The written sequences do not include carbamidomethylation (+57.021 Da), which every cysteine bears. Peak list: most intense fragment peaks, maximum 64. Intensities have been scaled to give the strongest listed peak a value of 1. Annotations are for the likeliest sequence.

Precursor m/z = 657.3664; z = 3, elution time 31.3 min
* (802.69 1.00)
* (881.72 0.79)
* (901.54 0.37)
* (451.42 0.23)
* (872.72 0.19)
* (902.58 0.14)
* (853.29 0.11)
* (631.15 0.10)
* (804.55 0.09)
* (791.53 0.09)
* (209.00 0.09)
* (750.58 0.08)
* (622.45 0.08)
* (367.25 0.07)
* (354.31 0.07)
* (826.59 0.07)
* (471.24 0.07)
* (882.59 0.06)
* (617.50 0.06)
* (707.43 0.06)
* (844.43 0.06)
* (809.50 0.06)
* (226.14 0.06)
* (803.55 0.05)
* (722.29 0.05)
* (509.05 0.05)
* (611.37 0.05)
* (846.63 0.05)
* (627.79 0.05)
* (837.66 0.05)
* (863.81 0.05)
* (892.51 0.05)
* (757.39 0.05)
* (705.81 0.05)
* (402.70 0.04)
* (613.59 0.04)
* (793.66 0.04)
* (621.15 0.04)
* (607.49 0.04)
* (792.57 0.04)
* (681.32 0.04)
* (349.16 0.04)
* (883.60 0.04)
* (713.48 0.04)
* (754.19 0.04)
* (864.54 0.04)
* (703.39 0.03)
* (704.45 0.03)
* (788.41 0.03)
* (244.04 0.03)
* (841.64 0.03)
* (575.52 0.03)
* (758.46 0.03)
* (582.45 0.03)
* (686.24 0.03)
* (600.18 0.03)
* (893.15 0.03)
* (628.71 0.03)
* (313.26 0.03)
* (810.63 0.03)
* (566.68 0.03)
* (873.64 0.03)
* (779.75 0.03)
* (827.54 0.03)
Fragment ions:
707.43  y(7)
804.55  y(8) +P
901.54  y(9) +P
451.42  y(9)^2+
607.49  y(12)^2+ +SPK
802.69  y(16)^2+
853.29  y(17)^2+ +T
881.72  y(18)^2+ +G
367.25  b(4)
757.39  b(8)
844.43  b(9) +S
226.14  y(2)-H2O
872.72  y(18)-H2O^2+
349.16  b(4)-H2O
209.00  b(2) or y(4)^2+
902.58  y(9) 13C
Suggested sequence: AHGTPPPVSPKPPPPPTAPK (0.99)
Calculated monoisotopic mass: 1969.0785 Da
Matched intensity: 61%
Backbone bonds with an ion: 8 of 19
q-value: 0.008
Measured neutral mass: 1969.077 Da
Residues whose order the peaks leave open: A1-H2, P5-V8, P10-K11, P14-K20

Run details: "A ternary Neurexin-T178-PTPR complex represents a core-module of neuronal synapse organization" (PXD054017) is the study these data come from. The study covers Mus musculus and Rattus norvegicus. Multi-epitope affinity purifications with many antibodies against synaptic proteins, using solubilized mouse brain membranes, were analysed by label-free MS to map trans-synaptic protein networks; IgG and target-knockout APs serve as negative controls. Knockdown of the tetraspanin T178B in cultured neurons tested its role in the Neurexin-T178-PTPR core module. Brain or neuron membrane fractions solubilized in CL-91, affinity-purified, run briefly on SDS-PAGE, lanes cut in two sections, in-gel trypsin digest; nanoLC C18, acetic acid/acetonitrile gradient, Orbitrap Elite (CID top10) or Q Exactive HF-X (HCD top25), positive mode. Sample conditions: material: brain membrane fraction; treatment: affinity purification with anti-RTN4R; method: Orbitrap Elite, CID top10. Digested with trypsin. Fragment masses are of low resolution, good to about 0.5 m/z.